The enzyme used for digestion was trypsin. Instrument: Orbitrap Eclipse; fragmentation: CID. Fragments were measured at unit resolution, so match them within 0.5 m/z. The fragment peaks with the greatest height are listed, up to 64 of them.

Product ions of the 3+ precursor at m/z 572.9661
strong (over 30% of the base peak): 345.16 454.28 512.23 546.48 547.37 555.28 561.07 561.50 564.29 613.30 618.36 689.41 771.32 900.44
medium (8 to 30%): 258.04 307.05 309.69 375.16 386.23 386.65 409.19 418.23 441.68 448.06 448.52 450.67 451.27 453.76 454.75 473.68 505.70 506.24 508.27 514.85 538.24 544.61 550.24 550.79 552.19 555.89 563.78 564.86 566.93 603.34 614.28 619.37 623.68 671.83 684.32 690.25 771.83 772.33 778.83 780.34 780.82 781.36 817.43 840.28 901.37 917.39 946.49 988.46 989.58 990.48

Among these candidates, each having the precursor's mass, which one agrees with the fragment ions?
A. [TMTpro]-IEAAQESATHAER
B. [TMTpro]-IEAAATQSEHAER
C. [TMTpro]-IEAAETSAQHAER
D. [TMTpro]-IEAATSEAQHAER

[TMTpro]-IEAAQESATHAER, option A. Counting the matched b and y ions gives 19 for A, 11 for B, 11 for C and 11 for D.

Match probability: 99%
Labelled peaks:
ion	m/z
y3	375.16
y7++	386.23
b1	418.23
y8++	450.67
b6++	473.68
y4	512.23
y9++	514.85
y10++	550.24
b9++	603.34
y5	613.30
y5 isotope	614.28
b3	618.36
b3 isotope	619.37
b10++	671.83
y6	684.32
b4	689.41
b4 isotope	690.25
y7	771.32
b12++	771.83
b5	817.43
y8	900.44
y8 isotope	901.37
b6	946.49